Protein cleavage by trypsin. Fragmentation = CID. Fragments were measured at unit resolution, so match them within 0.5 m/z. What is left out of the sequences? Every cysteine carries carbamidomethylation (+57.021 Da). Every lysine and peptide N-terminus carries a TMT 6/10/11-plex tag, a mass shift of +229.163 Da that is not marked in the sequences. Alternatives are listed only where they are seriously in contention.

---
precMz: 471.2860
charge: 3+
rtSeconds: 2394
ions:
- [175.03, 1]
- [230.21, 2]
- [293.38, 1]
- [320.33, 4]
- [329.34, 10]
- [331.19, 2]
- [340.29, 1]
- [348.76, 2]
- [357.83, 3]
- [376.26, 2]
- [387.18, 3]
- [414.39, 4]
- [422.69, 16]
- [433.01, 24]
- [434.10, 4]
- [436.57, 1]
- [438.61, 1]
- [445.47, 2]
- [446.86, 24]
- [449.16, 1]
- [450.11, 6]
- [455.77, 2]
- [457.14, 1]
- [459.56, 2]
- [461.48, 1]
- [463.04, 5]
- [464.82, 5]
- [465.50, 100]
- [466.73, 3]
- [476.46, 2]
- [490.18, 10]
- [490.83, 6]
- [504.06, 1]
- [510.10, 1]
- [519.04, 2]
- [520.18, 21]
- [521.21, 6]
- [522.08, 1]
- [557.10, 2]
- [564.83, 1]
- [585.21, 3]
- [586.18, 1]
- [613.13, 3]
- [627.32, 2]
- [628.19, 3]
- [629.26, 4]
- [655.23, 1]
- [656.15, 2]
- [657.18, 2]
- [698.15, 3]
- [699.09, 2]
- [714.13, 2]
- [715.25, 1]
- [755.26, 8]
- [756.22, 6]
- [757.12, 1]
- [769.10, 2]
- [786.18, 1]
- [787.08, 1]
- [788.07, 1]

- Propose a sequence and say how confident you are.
  NIQLGHSGK
Reliability: 99%

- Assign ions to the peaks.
  m/z 433.01: y2
m/z 520.18: y3
m/z 329.34: y4++
m/z 585.21: b3
m/z 698.15: b4
m/z 755.26: b5
m/z 446.86: b6++
m/z 490.18: b7++
m/z 465.50: precursor-H2O+++
m/z 434.10: y2 iso1
m/z 521.21: y3 iso1
m/z 586.18: b3 iso1
m/z 699.09: b4 iso1

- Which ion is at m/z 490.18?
  The ion b7++ gives the peak at m/z 490.18; it corresponds to the first 7 residues (NIQLGHS), charge 2+.